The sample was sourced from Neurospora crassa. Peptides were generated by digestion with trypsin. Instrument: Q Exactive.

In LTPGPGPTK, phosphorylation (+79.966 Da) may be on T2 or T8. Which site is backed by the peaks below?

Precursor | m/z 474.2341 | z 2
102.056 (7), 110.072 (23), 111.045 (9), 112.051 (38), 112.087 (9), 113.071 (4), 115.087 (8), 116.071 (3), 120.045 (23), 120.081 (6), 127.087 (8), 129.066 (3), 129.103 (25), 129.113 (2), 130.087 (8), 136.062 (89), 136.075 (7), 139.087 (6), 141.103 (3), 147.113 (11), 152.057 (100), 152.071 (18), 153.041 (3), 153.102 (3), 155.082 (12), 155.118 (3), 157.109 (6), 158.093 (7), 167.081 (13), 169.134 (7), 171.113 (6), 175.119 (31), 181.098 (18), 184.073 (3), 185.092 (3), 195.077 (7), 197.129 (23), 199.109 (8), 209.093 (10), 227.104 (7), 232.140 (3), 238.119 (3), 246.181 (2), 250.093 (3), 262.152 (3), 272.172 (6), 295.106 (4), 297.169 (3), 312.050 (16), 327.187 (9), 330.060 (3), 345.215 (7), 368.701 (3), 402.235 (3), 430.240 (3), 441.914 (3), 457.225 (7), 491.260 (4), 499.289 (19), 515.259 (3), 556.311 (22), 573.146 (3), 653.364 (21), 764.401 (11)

LT(+79.97)PGPGPTK, with T2 as the site. The ion evidence from y5 at 499.289, y6 at 556.311 and y7 at 653.364 matches a modified T2 and not a modification on T8.

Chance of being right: 99%
Labelled peaks: y1-H2O at 129.103; y1-NH3 at 130.087; y1 at 147.113; b2-H3PO4 at 197.129; b2 at 295.106; y7²⁺ at 327.187; y3 at 345.215; y8-H3PO4²⁺ at 368.701; y4 at 402.235; y5 at 499.289; y6 at 556.311; y7 at 653.364